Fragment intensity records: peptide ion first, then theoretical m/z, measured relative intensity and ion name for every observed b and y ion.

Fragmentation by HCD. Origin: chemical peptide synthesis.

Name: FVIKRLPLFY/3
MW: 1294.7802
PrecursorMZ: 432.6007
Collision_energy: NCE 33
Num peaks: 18
182.081 100 y1
247.144 44 b2
322.716 3 b5++
329.150 16 y2
360.228 1 b3
379.258 5 b6++
427.784 7 b7++
484.326 9 b8++
488.323 1 b4
525.329 4 y8++
557.860 3 b9++
574.863 2 y9++
644.424 8 b5
757.508 10 b6
808.472 1 y6
854.561 2 b7
936.567 3 y7
967.645 14 b8

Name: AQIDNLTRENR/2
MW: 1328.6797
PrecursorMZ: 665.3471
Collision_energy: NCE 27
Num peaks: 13
175.119 10 y1
200.103 18 b2
289.162 41 y2
313.187 2 b3
394.722 1 y6++
418.204 4 y3
451.744 100 y7++
509.257 2 y8++
565.799 2 y9++
675.353 2 y5
912.490 2 b8
1041.532 29 b9
1155.575 7 b10

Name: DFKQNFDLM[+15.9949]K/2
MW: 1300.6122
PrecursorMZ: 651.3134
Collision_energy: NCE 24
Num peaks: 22
147.113 11 y1
263.103 5 b2
294.148 12 y2
391.198 8 b3
407.232 23 y3
448.201 2 b7++
456.218 1 y7++
504.743 2 b8++
519.256 11 b4
520.266 61 y8++
522.259 10 y4
578.261 2 b9++
593.800 100 y9++
633.299 7 b5
669.328 9 y5
780.367 5 b6
783.371 22 y6
895.394 18 b7
911.429 29 y7
1008.479 4 b8
1039.524 6 y8
1155.514 5 b9

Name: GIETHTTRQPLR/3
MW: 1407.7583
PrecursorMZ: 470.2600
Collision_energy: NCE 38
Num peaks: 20
171.113 19 b2
175.119 38 y1
193.132 1 y3++
288.203 1 y2
300.155 2 b3
335.211 1 y5++
385.256 14 y3
385.735 8 y6++
401.203 1 b4
436.259 29 y7++
448.733 1 b8++
504.789 30 y8++
512.762 1 b9++
513.314 8 y4
555.312 59 y9++
619.834 100 y10++
669.415 2 y5
676.376 1 y11++
770.463 1 y6
871.511 1 y7

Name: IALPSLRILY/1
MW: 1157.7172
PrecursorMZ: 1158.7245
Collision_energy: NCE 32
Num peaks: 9
298.213 20 b3
482.297 22 b5
564.350 28 y4
595.381 17 b6
677.434 14 y5
751.482 100 b7
861.519 42 y7
864.567 36 b8
977.651 86 b9

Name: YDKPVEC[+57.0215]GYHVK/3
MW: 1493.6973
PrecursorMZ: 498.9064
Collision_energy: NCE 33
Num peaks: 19
147.113 38 y1
246.181 23 y2
279.098 16 b2
302.160 5 b5++
302.166 5 y5++
382.181 17 y6++
383.240 32 y3
544.763 100 y9++
546.303 12 y4
603.314 75 b5
603.325 75 y5
608.811 34 y10++
666.324 38 y11++
732.356 14 b6
763.356 67 y6
892.387 54 b7
892.398 54 y7
991.467 22 y8
1088.519 69 y9

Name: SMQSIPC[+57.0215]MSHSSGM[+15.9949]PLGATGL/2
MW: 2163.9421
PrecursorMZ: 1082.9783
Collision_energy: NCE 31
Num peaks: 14
132.102 16 y1
189.123 25 y2
219.080 50 b2
290.171 33 y3
347.138 65 b3
418.230 12 y5
434.170 90 b4
547.254 11 b5
628.366 85 y7
1143.546 12 y12
1159.469 8 b10
1390.555 11 b13
1537.590 29 b14
1618.702 100 y16

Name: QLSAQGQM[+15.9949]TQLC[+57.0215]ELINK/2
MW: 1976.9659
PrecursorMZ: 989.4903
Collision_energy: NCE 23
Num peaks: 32
147.113 14 y1
242.150 21 b2
261.156 100 y2
329.182 10 b3
374.240 51 y3
400.219 16 b4
487.324 32 y4
528.278 29 b5
585.299 7 b6
616.366 22 y5
713.358 8 b7
725.855 4 y12++
776.397 50 y6
789.884 36 y13++
825.403 32 y14++
860.393 16 b8
868.919 96 y15++
889.481 36 y7
925.461 9 y16++
961.441 20 b9
1017.540 20 y8
1089.499 10 b10
1118.587 32 y9
1202.583 15 b11
1265.623 22 y10
1362.614 2 b12
1393.681 4 y11
1450.703 57 y12
1578.761 8 y13
1604.741 6 b14
1717.825 3 b15
1736.831 3 y15

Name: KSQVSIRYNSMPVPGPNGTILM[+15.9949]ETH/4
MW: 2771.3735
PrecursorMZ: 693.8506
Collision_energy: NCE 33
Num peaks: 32
129.066 1 y2++
156.077 100 y1
216.134 3 b2
257.124 19 y2
267.105 5 y4++
323.647 3 y5++
344.193 2 b3
386.167 6 y3
443.261 2 b4
530.293 2 b5
533.202 16 y4
538.796 4 b9++
564.771 10 y10++
582.312 35 b10++
593.282 2 y11++
619.321 3 b17+++
638.328 3 b18+++
641.808 22 y12++
646.286 26 y5
647.832 56 b11++
696.359 36 b12++
745.893 50 b13++
747.400 4 b21+++
759.371 11 y6
796.412 2 b22+++
822.930 11 b15++
860.418 4 y7
917.440 8 y8
1031.483 4 y9
1185.557 2 y11
1282.610 2 y12
1294.657 6 b11

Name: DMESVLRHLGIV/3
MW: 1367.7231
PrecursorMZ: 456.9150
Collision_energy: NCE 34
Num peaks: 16
118.086 74 y1
231.170 34 y2
247.075 28 b2
453.798 6 y8++
484.735 11 b8++
497.314 36 y9++
538.335 9 y5
541.277 9 b9++
561.835 100 y10++
569.787 47 b10++
627.355 11 y11++
694.436 19 y6
807.520 26 y7
831.403 7 b7
906.588 6 y8
993.620 7 y9

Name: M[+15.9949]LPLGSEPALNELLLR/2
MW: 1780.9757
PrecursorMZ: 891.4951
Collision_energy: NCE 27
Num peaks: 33
175.119 1 y1
261.127 7 b2
288.203 1 y2
358.180 3 b3
401.287 1 y3
471.264 3 b4
514.371 1 y4
519.819 1 y9++
528.285 3 b5
615.317 2 b6
643.414 1 y5
656.367 1 y12++
712.909 1 y13++
744.360 4 b7
757.457 3 y6
761.435 100 y14++
817.977 2 y15++
841.412 1 b8
870.541 2 y7
912.450 1 b9
941.578 1 y8
1025.534 1 b10
1038.631 30 y9
1167.673 6 y10
1254.705 6 y11
1268.619 1 b12
1311.727 15 y12
1381.703 1 b13
1424.811 3 y13
1494.787 1 b14
1521.864 16 y14
1607.871 1 b15
1634.948 1 y15

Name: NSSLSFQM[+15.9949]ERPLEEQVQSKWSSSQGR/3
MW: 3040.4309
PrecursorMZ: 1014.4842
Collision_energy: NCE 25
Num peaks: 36
175.119 13 y1
202.082 45 b2
289.114 18 b3
402.198 11 b4
447.231 9 y4
468.238 7 y8++
489.230 13 b5
511.754 15 y9++
534.263 22 y5
575.784 16 y10++
621.295 50 y6
625.318 12 y11++
689.347 23 y12++
753.868 18 y13++
807.374 100 y7
818.390 9 y14++
896.912 16 b15++
923.458 22 y16++
935.469 20 y8
946.446 24 b16++
1001.509 22 y17++
1010.476 23 b17++
1022.501 54 y9
1066.030 13 y18++
1118.039 13 b19++
1139.548 13 y19++
1150.560 36 y10
1196.536 11 b10
1203.577 14 y20++
1211.079 9 b20++
1249.628 14 y11
1277.111 13 y21++
1320.627 33 y22++
1377.687 18 y12
1406.673 10 b12
1535.716 9 b13

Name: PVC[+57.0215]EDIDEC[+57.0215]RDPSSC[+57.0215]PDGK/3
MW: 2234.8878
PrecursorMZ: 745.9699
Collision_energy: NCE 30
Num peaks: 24
147.113 7 y1
197.128 36 b2
204.134 37 y2
319.161 3 y3
357.159 16 b3
416.214 31 y4
486.202 6 b4
576.245 8 y5
601.229 8 b5
639.764 10 y11++
663.277 5 y6
695.274 9 b11++
704.285 11 y12++
714.313 4 b6
761.798 12 y13++
818.341 16 y14++
829.340 5 b7
847.361 28 y8
875.854 11 y15++
940.375 19 y16++
962.388 3 y9
1016.888 5 b17++
1020.391 100 y17++
1069.925 27 y18++

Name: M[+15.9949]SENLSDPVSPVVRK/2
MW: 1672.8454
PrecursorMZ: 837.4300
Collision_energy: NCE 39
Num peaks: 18
147.113 4 y1
235.075 25 b2
303.214 4 y2
364.117 12 b3
402.282 3 y3
441.282 1 y8++
478.160 7 b4
501.351 1 y4
591.244 4 b5
598.404 18 y5
685.436 13 y6
784.504 3 y7
881.557 100 y8
996.584 5 y9
1083.616 12 y10
1196.700 4 y11
1310.743 3 y12
1439.785 1 y13